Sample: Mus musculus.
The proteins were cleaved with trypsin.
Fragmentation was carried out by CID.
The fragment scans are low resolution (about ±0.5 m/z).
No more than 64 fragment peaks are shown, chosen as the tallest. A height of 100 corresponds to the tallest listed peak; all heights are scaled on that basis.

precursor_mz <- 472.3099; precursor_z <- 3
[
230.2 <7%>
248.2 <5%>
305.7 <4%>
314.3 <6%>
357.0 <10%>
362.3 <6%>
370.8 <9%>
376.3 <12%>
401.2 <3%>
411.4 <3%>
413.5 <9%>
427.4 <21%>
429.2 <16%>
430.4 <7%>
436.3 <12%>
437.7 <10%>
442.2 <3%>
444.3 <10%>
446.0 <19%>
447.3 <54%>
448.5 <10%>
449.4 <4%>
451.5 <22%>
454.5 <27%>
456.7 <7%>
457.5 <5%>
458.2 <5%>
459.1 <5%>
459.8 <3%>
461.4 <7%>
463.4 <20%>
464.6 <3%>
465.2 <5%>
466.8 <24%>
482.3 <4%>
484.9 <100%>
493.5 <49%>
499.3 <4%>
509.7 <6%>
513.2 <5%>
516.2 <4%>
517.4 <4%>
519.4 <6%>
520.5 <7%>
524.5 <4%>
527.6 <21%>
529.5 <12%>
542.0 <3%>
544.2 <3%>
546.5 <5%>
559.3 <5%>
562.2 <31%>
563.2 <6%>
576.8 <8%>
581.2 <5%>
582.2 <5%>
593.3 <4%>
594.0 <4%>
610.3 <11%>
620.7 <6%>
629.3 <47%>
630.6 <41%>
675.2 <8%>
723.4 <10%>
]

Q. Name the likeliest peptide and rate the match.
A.
* [TMT6plex]-RLQLLDAK[TMT6plex] 0.99

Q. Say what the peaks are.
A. y1 at 376.3 | y2 at 447.3 | y3 at 562.2 | b2 at 499.3 | b4(2+) at 370.8 | b5(2+) at 427.4 | b6(2+) at 484.9 | y2-H2O at 429.2 | b3-NH3 at 610.3 | y3 M+1 at 563.2

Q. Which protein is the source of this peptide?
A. Bridge-like lipid transfer protein family member 2 (Bltp2, Q5SYL3), residues 907 to 914.

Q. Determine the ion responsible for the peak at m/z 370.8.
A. The peak at m/z 370.8 is assigned to b4(2+), which represents the first 4 residues (RLQL), charge 2+.

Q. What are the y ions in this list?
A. y1, y2 and y3.

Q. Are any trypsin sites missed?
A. 1, after R1.